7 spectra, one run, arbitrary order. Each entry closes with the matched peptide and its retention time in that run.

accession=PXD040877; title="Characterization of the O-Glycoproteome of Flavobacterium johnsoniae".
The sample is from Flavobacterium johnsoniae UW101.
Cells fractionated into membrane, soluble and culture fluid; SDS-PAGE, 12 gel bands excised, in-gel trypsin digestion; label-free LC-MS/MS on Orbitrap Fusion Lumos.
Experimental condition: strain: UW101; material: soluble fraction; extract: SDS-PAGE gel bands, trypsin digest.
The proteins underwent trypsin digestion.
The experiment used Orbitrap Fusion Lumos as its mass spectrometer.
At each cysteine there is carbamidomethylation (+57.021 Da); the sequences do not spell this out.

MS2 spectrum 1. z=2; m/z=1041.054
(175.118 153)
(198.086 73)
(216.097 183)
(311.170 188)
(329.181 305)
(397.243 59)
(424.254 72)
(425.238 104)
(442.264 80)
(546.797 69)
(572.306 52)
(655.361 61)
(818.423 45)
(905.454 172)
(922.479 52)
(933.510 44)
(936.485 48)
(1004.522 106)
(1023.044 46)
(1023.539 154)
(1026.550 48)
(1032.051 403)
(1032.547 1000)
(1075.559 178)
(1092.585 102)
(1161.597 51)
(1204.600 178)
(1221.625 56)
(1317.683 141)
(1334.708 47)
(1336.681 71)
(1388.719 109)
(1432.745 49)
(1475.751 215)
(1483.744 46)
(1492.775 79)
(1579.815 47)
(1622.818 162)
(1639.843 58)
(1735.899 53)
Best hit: QSLLFSALEAVSYNINRR
Reliability: near certain
Lower-ranked matches: nothing close
Fragment assignments:
ion	m/z
y1	175.12
b2-H2O	198.09
b2	216.10
b3-H2O	311.17
b3	329.18
b4-H2O	424.25
b4-NH3	425.24
b4	442.26
y9++	546.80
b5-NH3	572.31
y5-NH3	655.36
y6-NH3	818.42
y7-NH3	905.45
y7	922.48
y16++	933.51
y8-NH3	1004.52
precursor-H2O++	1032.05
precursor-NH3++	1032.55
y9-NH3	1075.56
y9	1092.59
y10-NH3	1204.60
y10	1221.63
y11-NH3	1317.68
y11	1334.71
y12-NH3	1388.72
y13-NH3	1475.75
y13	1492.78
y14-NH3	1622.82
y14	1639.84
y15-NH3	1735.90
RT: 44.0 min

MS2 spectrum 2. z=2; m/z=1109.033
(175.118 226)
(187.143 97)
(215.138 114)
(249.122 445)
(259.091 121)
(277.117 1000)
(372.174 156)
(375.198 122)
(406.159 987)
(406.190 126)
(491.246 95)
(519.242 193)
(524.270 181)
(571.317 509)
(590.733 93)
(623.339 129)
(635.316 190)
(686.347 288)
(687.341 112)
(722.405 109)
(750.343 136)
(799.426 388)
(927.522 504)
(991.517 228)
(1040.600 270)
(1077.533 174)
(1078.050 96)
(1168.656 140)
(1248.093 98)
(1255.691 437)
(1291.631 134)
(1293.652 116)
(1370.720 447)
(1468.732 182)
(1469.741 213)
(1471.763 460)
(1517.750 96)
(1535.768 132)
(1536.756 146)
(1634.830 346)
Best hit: FEELYTDSQLKIDM[Oxidation]IAER
Reliability: near certain
Lower-ranked matches: nothing close
Fragment assignments:
ion	m/z
y1	175.12
a2	249.12
b2	277.12
internal EEL	372.17
y3	375.20
b3	406.16
a4	491.25
b4	519.24
y5-CH4SO	571.32
y5	635.32
y6-CH4SO	686.35
y6	750.34
y7-CH4SO	799.43
y8-CH4SO	927.52
y8	991.52
y9-CH4SO	1040.60
y10-CH4SO	1168.66
y11-CH4SO	1255.69
y12-CH4SO	1370.72
y13-CH4SO	1471.76
y13-H2O	1517.75
y13	1535.77
y14-CH4SO	1634.83
RT: 35.7 min

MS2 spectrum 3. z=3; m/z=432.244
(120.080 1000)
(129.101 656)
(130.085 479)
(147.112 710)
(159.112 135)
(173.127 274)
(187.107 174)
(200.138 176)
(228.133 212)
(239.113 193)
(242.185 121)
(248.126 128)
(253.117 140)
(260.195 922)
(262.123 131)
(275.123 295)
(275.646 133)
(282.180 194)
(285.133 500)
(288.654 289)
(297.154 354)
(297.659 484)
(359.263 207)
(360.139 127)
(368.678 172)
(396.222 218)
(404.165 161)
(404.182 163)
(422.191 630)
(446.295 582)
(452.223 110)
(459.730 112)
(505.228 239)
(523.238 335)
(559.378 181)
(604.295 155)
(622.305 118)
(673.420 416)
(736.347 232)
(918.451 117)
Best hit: FHHTVNLSVLK
Reliability: near certain
Lower-ranked matches: nothing close
Fragment assignments:
ion	m/z
immonium F	120.08
y1-H2O	129.10
y1-NH3	130.09
y1	147.11
internal SV-CO	159.11
internal SV	187.11
internal NL-CO	200.14
internal NL	228.13
internal HT	239.11
y2-H2O	242.19
b4-H2O++	253.12
y2	260.20
b4++	262.12
internal HH	275.12
b2	285.13
y3	359.26
b6++	368.68
b3-H2O	404.18
b3	422.19
y4	446.30
internal HTVN	452.22
b8-H2O++	459.73
b4-H2O	505.23
b4	523.24
y5	559.38
b5-H2O	604.30
b5	622.31
y6	673.42
b6	736.35
b8-H2O	918.45
RT: 25.5 min

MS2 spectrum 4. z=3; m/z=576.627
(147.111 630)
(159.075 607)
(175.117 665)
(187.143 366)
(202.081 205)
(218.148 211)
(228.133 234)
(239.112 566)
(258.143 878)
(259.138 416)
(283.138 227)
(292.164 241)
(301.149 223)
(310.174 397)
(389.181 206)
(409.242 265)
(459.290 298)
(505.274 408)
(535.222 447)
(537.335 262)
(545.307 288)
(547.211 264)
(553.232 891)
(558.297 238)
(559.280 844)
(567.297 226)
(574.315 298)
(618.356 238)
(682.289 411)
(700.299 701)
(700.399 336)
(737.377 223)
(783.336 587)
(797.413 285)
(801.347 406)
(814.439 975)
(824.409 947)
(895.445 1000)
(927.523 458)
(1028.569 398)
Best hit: HTAGEGFTLNYKVYK
Reliability: near certain
Lower-ranked matches: nothing close
Fragment assignments:
ion	m/z
y1	147.11
internal LN	228.13
b2	239.11
y2-H2O	292.16
y2	310.17
y3	409.24
internal NYKV	505.27
b6-H2O	535.22
y4	537.34
b6	553.23
b7-H2O	682.29
b7	700.30
y5	700.40
b8-H2O	783.34
y6-NH3	797.41
b8	801.35
y6	814.44
y7	927.52
y8	1028.57
RT: 27.2 min

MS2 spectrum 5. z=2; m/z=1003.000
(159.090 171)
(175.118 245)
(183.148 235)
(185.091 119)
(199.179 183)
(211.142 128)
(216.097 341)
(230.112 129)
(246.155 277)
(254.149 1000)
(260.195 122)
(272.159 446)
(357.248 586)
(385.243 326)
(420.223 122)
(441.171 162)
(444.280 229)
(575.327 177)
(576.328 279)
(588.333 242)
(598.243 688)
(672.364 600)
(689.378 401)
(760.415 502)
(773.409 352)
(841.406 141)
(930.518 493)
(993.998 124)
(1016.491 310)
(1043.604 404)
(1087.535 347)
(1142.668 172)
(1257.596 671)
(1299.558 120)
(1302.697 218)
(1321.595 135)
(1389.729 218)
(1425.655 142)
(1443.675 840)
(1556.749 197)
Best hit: ASIIIWSM[Oxidation]ANETPISEAR
Reliability: near certain
Lower-ranked matches: nothing close
Fragment assignments:
ion	m/z
immonium W	159.09
y1	175.12
y2	246.16
b3-H2O	254.15
b3	272.16
a4	357.25
b4	385.24
y6	672.36
y7	773.41
precursor-H2O++	994.00
y9	1016.49
y10	1087.54
y12-CH4SO	1257.60
y12	1321.60
y13-CH4SO	1443.68
RT: 38.2 min

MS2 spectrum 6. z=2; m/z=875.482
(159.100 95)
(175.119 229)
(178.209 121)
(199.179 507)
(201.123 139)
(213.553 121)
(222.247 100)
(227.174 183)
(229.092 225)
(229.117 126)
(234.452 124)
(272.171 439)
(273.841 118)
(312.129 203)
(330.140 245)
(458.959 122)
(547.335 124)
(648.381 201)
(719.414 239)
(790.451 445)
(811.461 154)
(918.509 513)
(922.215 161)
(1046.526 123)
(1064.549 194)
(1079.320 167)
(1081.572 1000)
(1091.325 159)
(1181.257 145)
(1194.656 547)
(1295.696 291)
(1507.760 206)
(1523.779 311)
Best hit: IINNTLYQAATFKPR
Reliability: near certain
Lower-ranked matches: nothing close
Fragment assignments:
ion	m/z
y1	175.12
a2	199.18
b2	227.17
internal NN	229.09
y2	272.17
internal NNT-H2O	312.13
internal NNT	330.14
y4	547.34
y5	648.38
y6	719.41
y7	790.45
y8	918.51
y9-NH3	1064.55
y9	1081.57
y10	1194.66
y11	1295.70
y13	1523.78
RT: 30.8 min

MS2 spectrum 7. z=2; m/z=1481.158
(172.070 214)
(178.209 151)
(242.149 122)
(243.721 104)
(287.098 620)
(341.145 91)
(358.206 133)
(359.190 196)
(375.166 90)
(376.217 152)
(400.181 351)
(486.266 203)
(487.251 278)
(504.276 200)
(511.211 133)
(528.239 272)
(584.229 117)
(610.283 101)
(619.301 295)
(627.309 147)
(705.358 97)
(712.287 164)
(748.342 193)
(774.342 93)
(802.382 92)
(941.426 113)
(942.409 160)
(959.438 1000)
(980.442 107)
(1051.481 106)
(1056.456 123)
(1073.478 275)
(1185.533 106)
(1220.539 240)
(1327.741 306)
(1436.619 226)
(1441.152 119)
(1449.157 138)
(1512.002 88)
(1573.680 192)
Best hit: NGDIQVM[Oxidation]SAGTGIQHSEFNPNEDQQTK
Reliability: near certain
Lower-ranked matches: nothing close
Fragment assignments:
ion	m/z
b2	172.07
internal IQ	242.15
b3	287.10
internal PNE	341.15
y3-H2O	358.21
y3-NH3	359.19
internal QVM[Oxidation]	375.17
y3	376.22
b4	400.18
y4-H2O	486.27
y4-NH3	487.25
y4	504.28
b5-NH3	511.21
b5	528.24
internal PNEDQ	584.23
b6-NH3	610.28
y5	619.30
b6	627.31
internal PNEDQQ	712.29
y6	748.34
b7	774.34
y8-H2O	941.43
y8-NH3	942.41
y8	959.44
y9-NH3	1056.46
y9	1073.48
y10	1220.54
y12	1436.62
precursor-CH4SO++	1449.16
y13	1573.68
RT: 27.8 min